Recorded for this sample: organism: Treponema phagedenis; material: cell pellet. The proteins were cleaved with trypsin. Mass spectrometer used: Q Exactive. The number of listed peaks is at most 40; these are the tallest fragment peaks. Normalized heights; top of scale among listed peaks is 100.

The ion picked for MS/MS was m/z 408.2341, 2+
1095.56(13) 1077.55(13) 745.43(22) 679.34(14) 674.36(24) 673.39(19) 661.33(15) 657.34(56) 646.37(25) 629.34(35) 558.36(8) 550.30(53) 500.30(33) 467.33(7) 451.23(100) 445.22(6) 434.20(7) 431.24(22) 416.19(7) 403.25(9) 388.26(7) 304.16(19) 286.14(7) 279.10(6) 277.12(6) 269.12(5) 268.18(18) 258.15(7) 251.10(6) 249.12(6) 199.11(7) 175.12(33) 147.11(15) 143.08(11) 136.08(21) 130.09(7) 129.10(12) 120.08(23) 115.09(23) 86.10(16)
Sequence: AADGILQK - 0.99
Modifications: none; Theoretical neutral mass: 814.4549 Da; Matched intensity: 17%; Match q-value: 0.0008; From protein: Pyridine nucleotide-disulfide oxidoreductase (FUT82_09305, A0A0B7GWH3); Protein positions: 418-425; Stretches of unproven order: G4-I5, L6-Q7
Identified fragments: [(115.09, "a2"), (673.39, "y6"), (86.10, "imm(L/I)"), (147.11, "y1"), (129.10, "y1-H2O"), (143.08, "b2"), (558.36, "y5"), (388.26, "y3"), (258.15, "y2-NH3"), (130.09, "y1-NH3")]
Probably co-isolated: KRYPEVFER, 3+, precursor 408.56. Ions: y1 175.12, y2 304.16, y3 451.23, y4 550.30, b5 674.36, y5 679.34, y8 1095.56